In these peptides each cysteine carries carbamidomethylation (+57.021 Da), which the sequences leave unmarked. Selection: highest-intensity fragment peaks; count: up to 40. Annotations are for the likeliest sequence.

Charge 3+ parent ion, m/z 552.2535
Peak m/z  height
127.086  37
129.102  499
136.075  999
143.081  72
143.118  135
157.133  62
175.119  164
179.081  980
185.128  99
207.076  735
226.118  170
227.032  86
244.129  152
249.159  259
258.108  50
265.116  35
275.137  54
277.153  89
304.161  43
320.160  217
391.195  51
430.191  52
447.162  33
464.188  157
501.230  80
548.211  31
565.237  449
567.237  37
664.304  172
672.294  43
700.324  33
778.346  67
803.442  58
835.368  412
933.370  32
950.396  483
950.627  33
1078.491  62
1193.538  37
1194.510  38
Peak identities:
136.075: immonium Y
143.081: AA internal
157.133: LA-CO internal
175.119: y1
179.081: a1
185.128: LA internal
207.076: b1
244.129: DK internal
258.108: AAD internal
304.161: y2
320.160: b2
391.195: b3
430.191: ADKD internal
447.162: y3-NH3
464.188: y3
548.211: y4-NH3
565.237: y4
664.304: y5
778.346: y6
835.368: y7
933.370: y8-NH3
950.396: y8
1078.491: y9
Candidate: (carb)-YLAADKDGNVTCER (90%)
Modified residues: carbamylation on the N-terminus; Molecular formula: C67H107N21O26S; Mass error: -1.8 ppm; Cleavages seen: 12 of 13; Source protein: Fascin (FSCN1, Q16658); Protein positions: 69-82; Species: Homo sapiens

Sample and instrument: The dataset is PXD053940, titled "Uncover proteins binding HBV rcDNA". The sample was sourced from Homo sapiens. Recorded for this sample: strain: HepG2-NTCP-K7; material: cell extract; time: 5 min; extract: streptavidin bead pull-down, urea elution. Digestion enzyme: trypsin. Peptides were fragmented with HCD and the spectra were recorded on Orbitrap Exploris 480.